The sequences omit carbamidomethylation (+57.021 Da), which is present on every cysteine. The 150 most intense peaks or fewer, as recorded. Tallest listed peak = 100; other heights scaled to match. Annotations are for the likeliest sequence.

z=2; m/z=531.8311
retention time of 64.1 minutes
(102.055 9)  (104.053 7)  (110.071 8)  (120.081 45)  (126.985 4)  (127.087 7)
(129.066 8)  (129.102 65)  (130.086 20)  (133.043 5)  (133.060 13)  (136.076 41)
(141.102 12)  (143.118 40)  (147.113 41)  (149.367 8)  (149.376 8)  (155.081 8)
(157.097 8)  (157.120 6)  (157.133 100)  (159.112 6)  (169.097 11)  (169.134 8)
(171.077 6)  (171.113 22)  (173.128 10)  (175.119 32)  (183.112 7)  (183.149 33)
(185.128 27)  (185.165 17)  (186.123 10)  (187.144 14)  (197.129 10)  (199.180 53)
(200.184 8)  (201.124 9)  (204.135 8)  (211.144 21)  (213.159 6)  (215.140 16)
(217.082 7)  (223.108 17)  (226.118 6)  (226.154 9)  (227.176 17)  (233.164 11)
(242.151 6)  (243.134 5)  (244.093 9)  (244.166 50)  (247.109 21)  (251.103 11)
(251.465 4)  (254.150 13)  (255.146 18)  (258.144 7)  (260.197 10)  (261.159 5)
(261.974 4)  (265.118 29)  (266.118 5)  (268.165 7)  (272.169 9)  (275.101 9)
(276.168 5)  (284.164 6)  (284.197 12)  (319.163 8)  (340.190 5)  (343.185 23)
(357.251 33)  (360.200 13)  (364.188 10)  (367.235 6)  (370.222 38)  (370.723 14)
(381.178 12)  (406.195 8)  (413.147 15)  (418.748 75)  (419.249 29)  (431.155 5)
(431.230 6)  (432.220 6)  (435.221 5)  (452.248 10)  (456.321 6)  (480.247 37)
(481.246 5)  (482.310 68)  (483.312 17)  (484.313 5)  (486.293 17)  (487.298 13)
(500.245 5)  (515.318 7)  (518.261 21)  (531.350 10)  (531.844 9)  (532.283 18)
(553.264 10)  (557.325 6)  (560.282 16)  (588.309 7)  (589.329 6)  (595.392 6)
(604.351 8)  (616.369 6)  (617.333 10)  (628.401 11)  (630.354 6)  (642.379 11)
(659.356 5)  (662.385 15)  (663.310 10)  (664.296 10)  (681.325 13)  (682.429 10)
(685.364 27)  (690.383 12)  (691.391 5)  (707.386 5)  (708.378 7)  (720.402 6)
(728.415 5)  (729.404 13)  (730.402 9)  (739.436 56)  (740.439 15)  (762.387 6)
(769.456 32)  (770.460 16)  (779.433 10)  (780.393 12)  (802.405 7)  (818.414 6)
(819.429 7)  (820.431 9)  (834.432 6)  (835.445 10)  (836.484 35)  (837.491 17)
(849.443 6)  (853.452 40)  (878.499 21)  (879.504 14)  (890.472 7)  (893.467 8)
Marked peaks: 147.113 y1, 260.197 y2, 357.251 y3, 456.321 y4, 642.379 y6, 739.436 y7, 370.222 y7++, 836.484 y8, 418.748 y8++, 227.176 b2, 129.102 y1-H2O, 130.086 y1-NH3, 589.329 b6-H2O, 199.180 a2, 381.178 internal-PPGE, 480.247 internal-PPGEV, 102.055 E immonium, 200.184 a2 isotope, 370.723 y7++ isotope, 419.249 y8++ isotope, 481.246 internal-PPGEV isotope, 740.439 y7 isotope, 837.491 y8 isotope
Proposed peptide: ILPPGEVPLK, 0.99
Precursor error: -0.8 ppm; Bond coverage: 7 of 9; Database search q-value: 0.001; Protein: von Willebrand factor A domain-containing protein 8 (VWA8, A3KMH1); Organism: Homo sapiens

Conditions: The sample was taken from Homo sapiens. Conditions of this sample: strain: OSU-CLL; material: cells; treatment: alkyne-tagged analog 19; time: 2 h; extract: click-chemistry biotin azide streptavidin pull-down, tryptic digest. Peptides were produced with trypsin as the protease. Instrument and fragmentation method: Orbitrap Fusion Lumos, HCD.